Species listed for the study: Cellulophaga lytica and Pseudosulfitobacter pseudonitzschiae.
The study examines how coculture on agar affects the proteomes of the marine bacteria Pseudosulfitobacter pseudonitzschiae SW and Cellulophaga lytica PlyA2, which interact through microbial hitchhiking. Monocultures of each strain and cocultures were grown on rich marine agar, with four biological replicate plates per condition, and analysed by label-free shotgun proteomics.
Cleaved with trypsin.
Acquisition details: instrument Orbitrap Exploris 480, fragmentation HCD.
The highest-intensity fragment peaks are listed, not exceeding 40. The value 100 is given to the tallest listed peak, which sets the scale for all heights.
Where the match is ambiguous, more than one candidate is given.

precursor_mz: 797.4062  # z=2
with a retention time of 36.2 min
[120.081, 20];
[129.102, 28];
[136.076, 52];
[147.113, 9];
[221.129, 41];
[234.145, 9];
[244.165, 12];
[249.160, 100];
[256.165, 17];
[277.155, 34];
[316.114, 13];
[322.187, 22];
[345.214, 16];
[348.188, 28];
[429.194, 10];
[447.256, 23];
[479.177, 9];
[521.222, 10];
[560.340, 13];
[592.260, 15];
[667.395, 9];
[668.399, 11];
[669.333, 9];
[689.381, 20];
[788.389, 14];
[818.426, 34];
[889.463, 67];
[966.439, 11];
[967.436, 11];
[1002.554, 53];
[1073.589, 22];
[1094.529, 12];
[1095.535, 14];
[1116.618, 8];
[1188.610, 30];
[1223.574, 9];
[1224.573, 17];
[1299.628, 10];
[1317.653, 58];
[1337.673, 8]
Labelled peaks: {"147.11": "y1 +K", "234.15": "y2 +S", "348.19": "y3 +N", "447.26": "y4 +V", "560.34": "y5 +I", "689.38": "y6 +E", "818.43": "y7 +E", "889.46": "y8 +A", "1002.55": "y9 +L", "1073.59": "y10 +A", "1188.61": "y11 +D", "1317.65": "y12 +E", "277.16": "b2 +YI", "521.22": "b4 +ED", "592.26": "b5 +A", "129.10": "y1-H2O", "249.16": "a2", "256.17": "internal ALA", "316.11": "internal EDA", "136.08": "immonium Y"}
Proposed peptide: YIEDALAEEIVNSK [almost certain]
Molecular formula: C70H112N16O26
Calculated monoisotopic mass: 1592.7934 Da
Error: +2.8 ppm
Share of listed intensity explained: 70%
From protein: ATPase AAA-2 domain protein (Celly_2413, F0RHG4)
Residues: 806-819
Species: Cellulophaga lytica
Precursor neutral mass: 1592.798 Da